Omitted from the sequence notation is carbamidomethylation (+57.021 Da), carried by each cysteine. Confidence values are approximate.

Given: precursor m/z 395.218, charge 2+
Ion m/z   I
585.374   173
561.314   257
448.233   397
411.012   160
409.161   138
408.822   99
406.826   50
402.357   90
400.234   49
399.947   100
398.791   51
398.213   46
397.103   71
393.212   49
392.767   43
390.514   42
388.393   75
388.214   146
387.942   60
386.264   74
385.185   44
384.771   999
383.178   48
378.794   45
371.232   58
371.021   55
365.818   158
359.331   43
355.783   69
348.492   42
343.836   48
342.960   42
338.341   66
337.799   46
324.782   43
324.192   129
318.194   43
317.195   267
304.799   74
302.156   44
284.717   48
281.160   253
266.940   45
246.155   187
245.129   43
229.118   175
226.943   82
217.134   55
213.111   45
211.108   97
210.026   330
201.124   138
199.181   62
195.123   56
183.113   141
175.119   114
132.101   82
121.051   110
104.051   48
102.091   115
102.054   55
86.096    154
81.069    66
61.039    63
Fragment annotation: 86.096 (Imm-L/I), 102.054 (a1), 104.051 (Imm-M), 175.119 (y1), 201.124 (a2), 211.108 (b2-H2O), 229.118 (b2), 246.155 (y2), 281.160 (y5(2+)), 317.195 (y3), 324.192 (b3-H2O), 448.233 (y4), 561.314 (y5)
Leading candidate: EVLMAAR
Probability correct: 95%
Competing matches: n/a
Modified residues: none
Molecular formula: C33H60N10O10S
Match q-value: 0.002
Order not fixed by the main ion series: E1-V2

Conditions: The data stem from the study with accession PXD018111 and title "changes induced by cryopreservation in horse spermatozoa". Organism of origin: Equus caballus. Recorded for this sample: material: spermatozoa; method: UHPLC-Q-TOF MS/MS, positive mode. Proteolysis: trypsin. Fragment ions were generated by CID.